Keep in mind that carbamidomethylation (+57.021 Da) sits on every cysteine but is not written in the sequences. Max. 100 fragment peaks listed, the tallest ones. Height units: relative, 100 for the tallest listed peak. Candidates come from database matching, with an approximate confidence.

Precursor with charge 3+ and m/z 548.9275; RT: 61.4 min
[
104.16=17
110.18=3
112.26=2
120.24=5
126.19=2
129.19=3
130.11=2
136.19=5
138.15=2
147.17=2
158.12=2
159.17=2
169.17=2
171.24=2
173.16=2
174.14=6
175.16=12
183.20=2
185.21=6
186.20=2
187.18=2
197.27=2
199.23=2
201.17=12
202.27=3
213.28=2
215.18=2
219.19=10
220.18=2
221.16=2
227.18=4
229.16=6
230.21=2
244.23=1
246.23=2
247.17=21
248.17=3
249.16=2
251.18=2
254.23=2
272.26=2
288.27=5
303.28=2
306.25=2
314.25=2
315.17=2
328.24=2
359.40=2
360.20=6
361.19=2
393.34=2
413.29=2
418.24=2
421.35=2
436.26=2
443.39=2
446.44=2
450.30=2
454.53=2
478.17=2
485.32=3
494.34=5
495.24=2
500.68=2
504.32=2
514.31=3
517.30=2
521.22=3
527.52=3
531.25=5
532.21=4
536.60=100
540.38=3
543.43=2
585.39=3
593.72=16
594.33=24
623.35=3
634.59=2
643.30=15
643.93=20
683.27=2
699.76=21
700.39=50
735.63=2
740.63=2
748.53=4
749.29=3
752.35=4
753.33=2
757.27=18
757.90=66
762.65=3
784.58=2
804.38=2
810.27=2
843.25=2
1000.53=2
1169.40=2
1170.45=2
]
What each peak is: 175.16 y1 +R, 393.34 y3 +FA, 494.34 y4 +T, 623.35 y5 +E, 752.35 y6 +E, 536.60 y8(2+) +YR, 593.72 y9(2+) +D, 643.30 y10(2+) +V, 699.76 y11(2+) +L, 757.27 y12(2+) +D, 247.17 b2 +MD, 360.20 b3 +L, 158.12 y1-NH3, 219.19 a2, 104.16 immonium M, 120.24 immonium F, 136.19 immonium Y, 361.19 b3 13C, 495.24 y4 13C, 753.33 y6 13C
Suggested sequence: MDLVDYREETFAR 99%
Modified residues: none
Molecular formula: C71H109N19O24S
Calculated mass: 1643.7614 Da
Precursor error: -0.4 ppm
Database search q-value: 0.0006
Precursor neutral mass: 1643.761 Da
Order not fixed by the main ion series: Y6-R7, F11-A12

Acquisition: The origin of the sample is Salmonella phage SPN3US. Sample details: material: cells; medium: M9CA medium with glucose. Proteolysis was carried out with trypsin. For these measurements the instrument was Orbitrap Fusion Lumos. Fragment m/z values are accurate only to about 0.5.